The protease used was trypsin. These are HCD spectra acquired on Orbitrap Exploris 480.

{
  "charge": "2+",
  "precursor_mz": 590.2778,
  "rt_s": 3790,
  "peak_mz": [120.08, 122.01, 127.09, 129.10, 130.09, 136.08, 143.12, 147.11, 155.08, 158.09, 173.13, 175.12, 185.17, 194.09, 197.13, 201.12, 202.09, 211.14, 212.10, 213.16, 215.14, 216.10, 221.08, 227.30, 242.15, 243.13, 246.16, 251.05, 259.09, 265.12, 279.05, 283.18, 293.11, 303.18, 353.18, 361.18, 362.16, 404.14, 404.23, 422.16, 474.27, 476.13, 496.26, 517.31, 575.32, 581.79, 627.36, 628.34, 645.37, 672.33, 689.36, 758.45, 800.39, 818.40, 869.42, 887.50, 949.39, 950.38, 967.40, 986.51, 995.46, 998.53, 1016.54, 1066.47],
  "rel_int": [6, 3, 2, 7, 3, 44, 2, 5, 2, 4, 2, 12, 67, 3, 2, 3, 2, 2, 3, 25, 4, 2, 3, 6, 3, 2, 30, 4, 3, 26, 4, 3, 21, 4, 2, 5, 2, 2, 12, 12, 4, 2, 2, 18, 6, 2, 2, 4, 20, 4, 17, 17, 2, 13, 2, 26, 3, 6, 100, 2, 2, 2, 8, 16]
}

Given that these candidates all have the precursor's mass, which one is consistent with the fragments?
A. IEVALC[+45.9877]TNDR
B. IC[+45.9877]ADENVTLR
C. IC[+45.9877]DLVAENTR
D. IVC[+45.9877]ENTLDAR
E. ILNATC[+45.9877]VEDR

D, that is, IVC[+45.9877]ENTLDAR. b and y ions matched to peaks: 3 for A, 2 for B, 3 for C, 11 for D and 2 for E.

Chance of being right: 99%
Annotation: 158.09 (y1-NH3+) | 175.12 (y1+) | 185.17 (a2+) | 197.13 (int. TL-H2O) | 213.16 (b2+) | 215.14 (int. TL) | 216.10 (int. NT) | 246.16 (y2+) | 251.05 (int. C[+45.9877]E-CO) | 279.05 (int. C[+45.9877]E) | 361.18 (y3+) | 362.16 (b3+) | 474.27 (y4+) | 575.32 (y5+) | 672.33 (y6-NH3+) | 689.36 (y6+) | 800.39 (y7-H2O+) | 818.40 (y7+) | 949.39 (y8-H2O+) | 950.38 (y8-NH3+) | 967.40 (y8+) | 1066.47 (y9+)